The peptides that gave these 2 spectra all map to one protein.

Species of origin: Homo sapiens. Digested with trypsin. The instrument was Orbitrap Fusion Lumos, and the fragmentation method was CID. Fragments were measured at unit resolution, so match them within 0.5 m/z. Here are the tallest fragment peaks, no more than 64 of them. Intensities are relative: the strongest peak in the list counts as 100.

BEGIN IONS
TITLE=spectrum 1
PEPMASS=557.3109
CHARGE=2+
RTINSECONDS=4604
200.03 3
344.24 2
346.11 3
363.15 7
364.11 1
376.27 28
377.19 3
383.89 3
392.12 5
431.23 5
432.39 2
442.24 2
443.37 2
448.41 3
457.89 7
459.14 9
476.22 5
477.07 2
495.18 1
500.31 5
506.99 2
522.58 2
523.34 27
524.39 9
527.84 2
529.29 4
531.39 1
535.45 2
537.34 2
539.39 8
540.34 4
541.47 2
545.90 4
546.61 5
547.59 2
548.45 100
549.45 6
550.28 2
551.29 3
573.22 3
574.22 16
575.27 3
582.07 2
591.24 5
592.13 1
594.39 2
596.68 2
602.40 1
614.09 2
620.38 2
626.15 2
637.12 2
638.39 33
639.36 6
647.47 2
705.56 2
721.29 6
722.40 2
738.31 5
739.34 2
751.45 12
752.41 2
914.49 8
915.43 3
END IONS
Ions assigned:
- y1, 376.27
- y2, 523.34
- y3, 638.39
- y4, 751.45
- y5, 914.49
- b2, 200.03
- b3, 363.15
- b4, 476.22
- b5, 591.24
- b6, 738.31
- b3-NH3, 346.11
- b4-NH3, 459.14
- b5-H2O, 573.22
- b5-NH3, 574.22
- b6-NH3, 721.29
- precursor-H2O^2+, 548.45
- b3 isotope, 364.11
- y1 isotope, 377.19
- y2 isotope, 524.39
- b5-NH3 isotope, 575.27
- b5 isotope, 592.13
- y3 isotope, 639.36
- b6-NH3 isotope, 722.40
- b6 isotope, 739.34
- y4 isotope, 752.41
- y5 isotope, 915.43
Proposed peptide: QAYLDFK[+229.1629]
Match probability: 0.98
Also possible: -

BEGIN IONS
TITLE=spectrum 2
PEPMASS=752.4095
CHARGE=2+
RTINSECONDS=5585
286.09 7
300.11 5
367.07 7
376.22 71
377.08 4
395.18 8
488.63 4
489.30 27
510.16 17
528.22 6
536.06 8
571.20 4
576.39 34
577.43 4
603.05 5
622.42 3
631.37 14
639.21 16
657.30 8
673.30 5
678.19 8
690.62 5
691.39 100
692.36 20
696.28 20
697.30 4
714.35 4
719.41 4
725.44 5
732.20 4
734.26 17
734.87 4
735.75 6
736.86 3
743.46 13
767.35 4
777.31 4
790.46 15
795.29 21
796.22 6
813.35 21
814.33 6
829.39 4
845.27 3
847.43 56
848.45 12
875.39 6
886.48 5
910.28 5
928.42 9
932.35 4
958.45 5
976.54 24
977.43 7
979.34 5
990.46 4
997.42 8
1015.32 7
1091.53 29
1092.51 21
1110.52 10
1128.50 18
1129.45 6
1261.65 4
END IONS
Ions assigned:
- y1, 376.22
- y2, 489.30
- y3, 576.39
- y4, 691.39
- y5, 790.46
- y6, 847.43
- y7, 976.54
- y8, 1091.53
- y10, 1261.65
- y10^2+, 631.37
- b3, 300.11
- b5, 528.22
- b6, 657.30
- b7, 714.35
- b8, 813.35
- b9, 928.42
- b10, 1015.32
- b11, 1128.50
- y4-H2O, 673.30
- y6-H2O, 829.39
- y7-H2O, 958.45
- b4-H2O, 395.18
- b5-H2O, 510.16
- b6-H2O, 639.21
- b7-H2O, 696.28
- b8-H2O, 795.29
- b10-H2O, 997.42
- b11-H2O, 1110.52
- precursor-H2O^2+, 743.46
- y1 isotope, 377.08
- y3 isotope, 577.43
- y4 isotope, 692.36
- b7-H2O isotope, 697.30
- b8-H2O isotope, 796.22
- b8 isotope, 814.33
- y6 isotope, 848.45
- y7 isotope, 977.43
- y8 isotope, 1092.51
- b11 isotope, 1129.45
Proposed peptide: ELGLDEGVDSLK[+229.1629]
Match probability: 0.99
Also possible: -

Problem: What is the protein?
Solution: DnaJ homolog subfamily C member 9 (DNAJC9, Q8WXX5).

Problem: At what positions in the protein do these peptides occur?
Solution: QAYLDFK (132-138), ELGLDEGVDSLK (206-217).

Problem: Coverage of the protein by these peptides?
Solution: Out of 260 residues, 19; that is 7%.